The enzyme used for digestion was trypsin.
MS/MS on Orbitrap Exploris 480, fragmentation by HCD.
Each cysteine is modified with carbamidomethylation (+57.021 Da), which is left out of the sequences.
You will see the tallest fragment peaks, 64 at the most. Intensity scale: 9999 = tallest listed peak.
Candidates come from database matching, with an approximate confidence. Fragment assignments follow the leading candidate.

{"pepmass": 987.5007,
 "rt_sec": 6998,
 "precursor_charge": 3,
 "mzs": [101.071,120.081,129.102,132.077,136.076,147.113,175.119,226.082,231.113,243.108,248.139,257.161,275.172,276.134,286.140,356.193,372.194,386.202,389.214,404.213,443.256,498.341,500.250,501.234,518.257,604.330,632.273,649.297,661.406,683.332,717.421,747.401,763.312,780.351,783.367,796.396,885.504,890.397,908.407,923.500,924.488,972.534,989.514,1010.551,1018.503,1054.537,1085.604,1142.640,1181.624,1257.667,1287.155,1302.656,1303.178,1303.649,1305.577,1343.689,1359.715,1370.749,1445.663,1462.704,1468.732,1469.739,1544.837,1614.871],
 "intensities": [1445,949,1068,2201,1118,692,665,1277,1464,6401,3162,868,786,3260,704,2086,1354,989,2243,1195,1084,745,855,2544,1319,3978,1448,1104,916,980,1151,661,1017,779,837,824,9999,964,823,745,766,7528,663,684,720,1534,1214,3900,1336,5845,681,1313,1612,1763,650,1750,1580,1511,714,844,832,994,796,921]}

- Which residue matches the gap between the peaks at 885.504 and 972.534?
  gap=87.030; residue=serine (S); residue mass=87.032

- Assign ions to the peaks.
  - 101.071: a1
- 120.081: F immonium
- 129.102: y1-H2O
- 147.113: y1
- 248.139: a2
- 257.161: y2-H2O
- 275.172: y2
- 276.134: b2
- 286.140: int(IDG)
- 372.194: b3-NH3
- 386.202: y3-H2O
- 389.214: b3
- 404.213: y3
- 443.256: y8++
- 500.250: b4-H2O
- 501.234: b4-NH3
- 518.257: b4
- 604.330: y5
- 632.273: b5-NH3
- 649.297: b5
- 717.421: y6
- 763.312: b6-NH3
- 780.351: b6
- 885.504: y8
- 890.397: b7-H2O
- 908.407: b7
- 972.534: y9
- 1018.503: b8-H2O
- 1085.604: y10
- 1142.640: y11
- 1257.667: y12
- 1370.749: y13
- 1445.663: b12-NH3

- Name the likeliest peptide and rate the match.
  1. QFLEMMQKPDVDQIDGLSPAISIEQK (0.99)

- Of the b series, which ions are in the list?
  b2, b3, b4, b5, b6 and b7.

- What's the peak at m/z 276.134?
  The peak at m/z 276.134 is the ion b2, which here means the first 2 residues (QF), charge 1+.